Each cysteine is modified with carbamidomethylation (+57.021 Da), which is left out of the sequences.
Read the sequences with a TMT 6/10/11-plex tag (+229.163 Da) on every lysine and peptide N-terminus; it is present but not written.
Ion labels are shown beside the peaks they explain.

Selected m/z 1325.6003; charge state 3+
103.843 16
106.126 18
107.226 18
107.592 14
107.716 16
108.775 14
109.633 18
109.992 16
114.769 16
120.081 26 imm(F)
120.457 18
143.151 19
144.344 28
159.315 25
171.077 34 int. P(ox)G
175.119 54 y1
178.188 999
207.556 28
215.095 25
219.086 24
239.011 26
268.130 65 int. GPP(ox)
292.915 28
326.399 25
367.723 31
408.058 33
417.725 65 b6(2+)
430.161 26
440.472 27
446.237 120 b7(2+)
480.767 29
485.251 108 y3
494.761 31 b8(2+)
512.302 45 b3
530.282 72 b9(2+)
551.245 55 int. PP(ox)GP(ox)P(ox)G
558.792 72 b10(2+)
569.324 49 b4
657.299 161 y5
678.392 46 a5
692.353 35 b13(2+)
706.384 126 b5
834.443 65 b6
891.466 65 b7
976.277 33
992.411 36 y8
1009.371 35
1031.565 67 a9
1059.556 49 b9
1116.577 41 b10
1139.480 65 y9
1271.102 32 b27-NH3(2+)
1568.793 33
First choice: GPQGHQGPAGPP(ox)GP(ox)P(ox)GP(ox)P(ox)GPPGVSGGGYDFGYDGDFYR
Assignment confidence: outside chance, 10%
Alternatives: GPQGHQGPAGP(ox)PGP(ox)P(ox)GPP(ox)GPP(ox)GVSGGGYDFGYDGDFYR (outside chance, 10%); GPQGHQGPAGP(ox)PGPP(ox)GP(ox)P(ox)GPP(ox)GVSGGGYDFGYDGDFYR (outside chance, 10%); another sequence or form (favoured, 70%)
These differ only in where the modification sits.
Neutral mass: 3973.779 Da

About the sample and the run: In terms of species, the sample is from Homo sapiens. The enzyme used for digestion was trypsin. For these measurements the instrument was Q Exactive and fragmentation was done by HCD.